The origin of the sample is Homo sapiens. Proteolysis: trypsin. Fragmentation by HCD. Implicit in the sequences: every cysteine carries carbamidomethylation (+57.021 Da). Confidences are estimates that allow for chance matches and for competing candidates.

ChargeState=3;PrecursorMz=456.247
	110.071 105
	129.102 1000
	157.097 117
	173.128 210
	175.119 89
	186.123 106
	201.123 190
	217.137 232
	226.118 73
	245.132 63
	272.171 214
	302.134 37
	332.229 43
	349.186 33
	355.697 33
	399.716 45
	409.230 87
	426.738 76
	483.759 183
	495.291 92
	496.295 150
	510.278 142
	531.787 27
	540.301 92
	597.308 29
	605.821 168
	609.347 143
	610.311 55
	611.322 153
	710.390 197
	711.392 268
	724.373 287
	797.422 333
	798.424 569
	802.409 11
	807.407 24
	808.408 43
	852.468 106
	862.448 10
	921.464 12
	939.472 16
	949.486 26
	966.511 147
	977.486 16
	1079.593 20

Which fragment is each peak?
* 110.071 = imm. H
* 129.102 = a2
* 157.097 = b2
* 173.128 = internal VT-CO
* 175.119 = y1
* 201.123 = internal VT
* 217.137 = internal MI-CO
* 245.132 = internal MI
* 272.171 = y2
* 409.230 = y3
* 426.738 = y7++
* 483.759 = y8++
* 510.278 = y4
* 531.787 = y9-NH3++
* 540.301 = y9++
* 597.308 = y10-NH3++
* 605.821 = y10++
* 609.347 = y5
* 724.373 = y6
* 852.468 = y7
* 949.486 = y8-NH3
* 966.511 = y8
* 1079.593 = y9

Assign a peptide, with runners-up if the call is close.
GVMINKDVTHPR, 99%

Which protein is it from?
T-complex protein 1 subunit gamma (CCT3, P49368), residues 217 to 228.